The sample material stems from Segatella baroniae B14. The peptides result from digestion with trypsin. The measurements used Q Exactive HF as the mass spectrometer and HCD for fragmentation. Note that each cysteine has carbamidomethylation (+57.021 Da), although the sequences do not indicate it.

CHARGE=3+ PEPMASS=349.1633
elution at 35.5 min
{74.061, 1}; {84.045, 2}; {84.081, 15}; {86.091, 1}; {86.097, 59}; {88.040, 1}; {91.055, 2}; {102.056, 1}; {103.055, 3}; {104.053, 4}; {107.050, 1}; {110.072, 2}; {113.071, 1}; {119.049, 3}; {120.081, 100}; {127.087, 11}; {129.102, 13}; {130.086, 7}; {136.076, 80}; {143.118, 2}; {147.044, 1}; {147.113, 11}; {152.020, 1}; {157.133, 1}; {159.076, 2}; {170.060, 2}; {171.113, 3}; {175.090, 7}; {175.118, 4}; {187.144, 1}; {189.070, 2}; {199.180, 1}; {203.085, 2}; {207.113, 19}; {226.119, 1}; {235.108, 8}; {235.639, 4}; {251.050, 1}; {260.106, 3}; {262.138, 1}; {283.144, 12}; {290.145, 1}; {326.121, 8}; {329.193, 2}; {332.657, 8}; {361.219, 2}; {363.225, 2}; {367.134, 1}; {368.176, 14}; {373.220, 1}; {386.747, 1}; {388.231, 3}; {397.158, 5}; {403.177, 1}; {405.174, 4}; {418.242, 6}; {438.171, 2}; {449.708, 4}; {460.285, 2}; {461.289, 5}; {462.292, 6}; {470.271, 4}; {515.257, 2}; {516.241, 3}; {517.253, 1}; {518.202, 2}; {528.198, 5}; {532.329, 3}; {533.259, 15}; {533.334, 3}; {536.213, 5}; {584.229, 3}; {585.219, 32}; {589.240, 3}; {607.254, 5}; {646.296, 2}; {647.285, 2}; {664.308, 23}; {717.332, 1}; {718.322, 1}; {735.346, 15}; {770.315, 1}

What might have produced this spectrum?
FYAMDRDK
Conf.: almost certain

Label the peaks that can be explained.
y1: 147.113
y1^2: 74.061
y2: 262.138
y3: 418.242
y5: 664.308
y5^2: 332.657
y6: 735.346
y6^2: 368.176
y7^2: 449.708
y1-H2O: 129.102
y1-NH3: 130.086
y4-H2O: 515.257
y4-NH3: 516.241
y5-H2O: 646.296
y5-NH3: 647.285
y6-H2O: 717.332
y6-NH3: 718.322
a2: 283.144
internal AM-CO: 175.090
internal AM: 203.085
internal YA-CO: 207.113
internal YA: 235.108
internal MDR: 403.177
internal MDRD: 518.202
imm(K-NH3): 84.081
imm(D): 88.040
imm(M): 104.053
imm(F): 120.081
imm(Y): 136.076

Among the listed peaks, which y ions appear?
y1, y2, y3, y5, y6 and y7.

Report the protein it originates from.
2,3-bisphosphoglycerate-independent phosphoglycerate mutase (gpmI, D8DUB1), residues 184 to 191.

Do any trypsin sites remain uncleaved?
1, located after R6.

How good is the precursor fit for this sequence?
Calculation gives m/z 349.1639, hence an error of -1.7 ppm.